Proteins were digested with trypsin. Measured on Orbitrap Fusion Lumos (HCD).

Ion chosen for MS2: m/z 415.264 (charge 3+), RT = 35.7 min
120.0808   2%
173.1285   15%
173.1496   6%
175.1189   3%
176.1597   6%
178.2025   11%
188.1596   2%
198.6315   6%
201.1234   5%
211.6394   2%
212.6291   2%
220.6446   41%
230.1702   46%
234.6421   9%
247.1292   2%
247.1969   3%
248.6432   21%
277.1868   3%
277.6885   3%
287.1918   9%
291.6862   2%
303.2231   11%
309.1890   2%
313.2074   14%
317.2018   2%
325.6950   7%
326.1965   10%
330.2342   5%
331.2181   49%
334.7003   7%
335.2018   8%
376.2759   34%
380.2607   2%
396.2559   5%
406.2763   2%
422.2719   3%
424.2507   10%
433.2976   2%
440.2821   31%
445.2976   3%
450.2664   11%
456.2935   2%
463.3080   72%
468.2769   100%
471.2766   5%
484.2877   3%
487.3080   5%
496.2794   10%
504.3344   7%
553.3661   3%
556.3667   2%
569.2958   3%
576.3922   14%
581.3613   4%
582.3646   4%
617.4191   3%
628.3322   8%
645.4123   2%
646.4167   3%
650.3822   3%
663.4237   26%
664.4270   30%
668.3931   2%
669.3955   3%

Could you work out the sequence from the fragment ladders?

The precursor ion (m/z 415.264, charge 3+) has a neutral mass of 1242.770 Da.

y ions in order from the C-terminus, measured from water plus a proton (19.018):
y1 376.2759: +357.2581 = K(+229.16)
y2 463.3080: +87.0321 = S
y3 576.3922: +113.0842 = L/I
y4 663.4237: +87.0315 = S
Gap between the last y ion and the whole peptide (MH+): 580.35 = residues not identified by this step

For the b series, read from the N-terminus and start from a proton (1.007):
b1 331.2181: +330.2108 = T with the terminal +229.16
b2 468.2769: +137.0588 = H
b3 581.3613: +113.0844 = L/I
b4 668.3931: +87.0318 = S
Difference between MH+ less water and the last b ion: 557.37 = residues not identified by this step

Assigned peptide [TMT6plex]-THISISK[TMT6plex], theoretical mass 1242.770 Da. These steps cannot tell L from I.

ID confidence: very high
Peak annotations:
  468.2769 b2
  463.3080 y2
  331.2181 b1
  230.1702 cleaved tag
  376.2759 y1
  440.2821 a2
  663.4237 y4
  173.1285 int. IS-CO
  576.3922 y3
  303.2231 a1
  450.2664 b2-H2O
  234.6421 b2 2+
  325.6950 b4-H2O 2+
  334.7003 b4 2+
  201.1234 int. IS
  581.3613 b3
  650.3822 b4-H2O
  553.3661 a3
  445.2976 y2-H2O
  668.3931 b4
  645.4123 y4-H2O